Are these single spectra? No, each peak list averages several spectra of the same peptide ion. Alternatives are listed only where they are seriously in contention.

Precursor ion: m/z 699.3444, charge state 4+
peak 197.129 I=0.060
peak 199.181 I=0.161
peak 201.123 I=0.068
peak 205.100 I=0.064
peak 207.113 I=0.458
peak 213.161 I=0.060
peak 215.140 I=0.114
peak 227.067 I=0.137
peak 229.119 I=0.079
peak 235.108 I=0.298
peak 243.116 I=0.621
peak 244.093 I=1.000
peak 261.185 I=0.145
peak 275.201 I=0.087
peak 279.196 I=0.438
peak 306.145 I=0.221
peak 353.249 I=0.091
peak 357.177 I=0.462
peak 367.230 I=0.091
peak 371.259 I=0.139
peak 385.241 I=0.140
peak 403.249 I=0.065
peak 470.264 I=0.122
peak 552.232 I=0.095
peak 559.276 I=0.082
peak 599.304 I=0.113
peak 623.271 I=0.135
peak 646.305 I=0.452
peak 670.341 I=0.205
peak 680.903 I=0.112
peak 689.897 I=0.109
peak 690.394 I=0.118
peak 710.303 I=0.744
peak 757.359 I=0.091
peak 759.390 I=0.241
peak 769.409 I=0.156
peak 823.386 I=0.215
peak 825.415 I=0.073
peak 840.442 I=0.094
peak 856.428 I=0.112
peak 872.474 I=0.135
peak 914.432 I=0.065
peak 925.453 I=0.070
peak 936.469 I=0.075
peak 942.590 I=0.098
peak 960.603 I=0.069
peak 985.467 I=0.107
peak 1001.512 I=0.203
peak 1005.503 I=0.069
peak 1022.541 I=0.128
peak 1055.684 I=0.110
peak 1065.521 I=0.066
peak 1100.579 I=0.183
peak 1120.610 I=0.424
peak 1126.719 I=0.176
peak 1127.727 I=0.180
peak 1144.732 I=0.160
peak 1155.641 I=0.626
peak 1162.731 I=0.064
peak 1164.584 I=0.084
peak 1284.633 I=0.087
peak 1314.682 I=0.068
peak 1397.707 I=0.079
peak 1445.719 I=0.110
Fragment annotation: 552.232 [y4], 623.271 [y5 +A], 710.303 [y6 +S], 823.386 [y7 +I], 936.469 [y8 +L], 1065.521 [y9 +E], 1164.584 [y10 +V], 244.093 [b2 +DQ], 357.177 [b3 +I], 470.264 [b4 +I], 599.304 [b5 +E], 670.341 [b6 +A], 769.409 [b7 +V], 840.442 [b8 +A], 559.276 [y5-CH4SO], 646.305 [y6-CH4SO], 759.390 [y7-CH4SO], 872.474 [y8-CH4SO], 1001.512 [y9-CH4SO], 1100.579 [y10-CH4SO], 1314.682 [y12-CH4SO], 1445.719 [y13-CH4SO], 227.067 [b2-NH3], 385.241 [int(LISA)]
Plausible peptides: {"DQIIEAVAAMS[+57.0215]VMDVVELISAM[+15.9949]EEK": "99%"}
Mods: carbamidomethylation on S11 and oxidation on M22; Source protein: Large ribosomal subunit protein bL12 (rplL, P0A7K2); Residues: 6-30; Organism: Escherichia coli

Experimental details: The sample originates from Escherichia coli. Fragment ions were generated by HCD.